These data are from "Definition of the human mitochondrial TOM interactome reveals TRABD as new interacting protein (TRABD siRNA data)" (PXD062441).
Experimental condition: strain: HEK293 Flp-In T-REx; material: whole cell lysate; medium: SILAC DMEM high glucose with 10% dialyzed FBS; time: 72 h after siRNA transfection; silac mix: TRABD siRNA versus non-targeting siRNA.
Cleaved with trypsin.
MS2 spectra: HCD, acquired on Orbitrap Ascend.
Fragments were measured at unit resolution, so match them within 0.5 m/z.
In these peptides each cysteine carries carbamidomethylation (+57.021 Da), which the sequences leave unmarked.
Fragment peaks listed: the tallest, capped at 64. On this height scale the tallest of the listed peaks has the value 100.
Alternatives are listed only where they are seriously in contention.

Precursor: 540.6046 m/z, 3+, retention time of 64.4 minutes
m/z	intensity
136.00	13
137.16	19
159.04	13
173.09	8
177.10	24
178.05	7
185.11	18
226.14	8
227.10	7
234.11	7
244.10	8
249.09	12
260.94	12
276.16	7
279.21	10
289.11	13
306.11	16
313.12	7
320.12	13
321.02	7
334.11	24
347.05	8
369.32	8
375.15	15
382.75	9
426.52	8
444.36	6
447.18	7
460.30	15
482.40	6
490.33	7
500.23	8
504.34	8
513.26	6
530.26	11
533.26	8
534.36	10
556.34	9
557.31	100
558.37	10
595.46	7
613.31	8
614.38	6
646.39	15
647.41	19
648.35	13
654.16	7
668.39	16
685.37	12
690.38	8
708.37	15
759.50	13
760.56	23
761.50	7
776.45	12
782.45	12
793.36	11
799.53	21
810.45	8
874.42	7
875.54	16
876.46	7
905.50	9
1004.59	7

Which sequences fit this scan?
WFLTCINQPQFR(+10)
Probability correct: 0.98
Runners-up: nothing close

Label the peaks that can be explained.
y(1)	185.11
y(3)	460.30
y(4)	557.31
y(4)(2+)	279.21
y(5)	685.37
y(6)	799.53
b(2)	334.11
b(3)	447.18
b(5)	708.37
y(5)-NH3	668.39
b(4)-H2O	530.26
b(5)-H2O	690.38
a(2)	306.11
y(4)+i	558.37

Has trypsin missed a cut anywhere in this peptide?
Zero missed sites.